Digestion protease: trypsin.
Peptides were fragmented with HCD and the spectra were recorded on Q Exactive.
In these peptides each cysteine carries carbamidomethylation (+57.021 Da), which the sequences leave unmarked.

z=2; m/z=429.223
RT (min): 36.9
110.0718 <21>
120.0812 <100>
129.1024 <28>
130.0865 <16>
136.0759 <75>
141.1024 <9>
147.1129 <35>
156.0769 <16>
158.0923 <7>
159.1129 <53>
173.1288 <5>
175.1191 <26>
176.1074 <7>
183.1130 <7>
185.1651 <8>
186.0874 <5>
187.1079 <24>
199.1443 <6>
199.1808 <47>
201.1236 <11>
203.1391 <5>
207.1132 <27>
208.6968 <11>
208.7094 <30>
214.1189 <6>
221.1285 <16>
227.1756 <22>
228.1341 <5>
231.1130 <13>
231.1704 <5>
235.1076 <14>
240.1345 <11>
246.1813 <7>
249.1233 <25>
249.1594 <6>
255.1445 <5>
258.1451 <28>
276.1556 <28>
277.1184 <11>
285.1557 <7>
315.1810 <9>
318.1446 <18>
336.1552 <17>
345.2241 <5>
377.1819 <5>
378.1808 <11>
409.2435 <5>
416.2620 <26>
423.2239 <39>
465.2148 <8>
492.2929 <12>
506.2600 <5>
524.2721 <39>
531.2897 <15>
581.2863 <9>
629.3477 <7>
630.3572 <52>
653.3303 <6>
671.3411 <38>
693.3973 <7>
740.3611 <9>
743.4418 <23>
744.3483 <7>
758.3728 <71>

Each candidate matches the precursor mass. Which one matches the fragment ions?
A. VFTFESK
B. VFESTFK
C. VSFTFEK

Choice C (VSFTFEK).

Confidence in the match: secure, 99%
Fragment ions:
Imm-F: 120.0812
y6: 758.3728
a2: 159.1129
y4: 524.2721
y3: 423.2239
y5: 671.3411
y1: 147.1129
y2: 276.1556
y2-H2O: 258.1451
y1-H2O: 129.1024
b2: 187.1079
SFT-H2O internal: 318.1446
SFT internal: 336.1552
y1-NH3: 130.0865
y6-H2O: 740.3611
y5-H2O: 653.3303
y4-H2O: 506.2600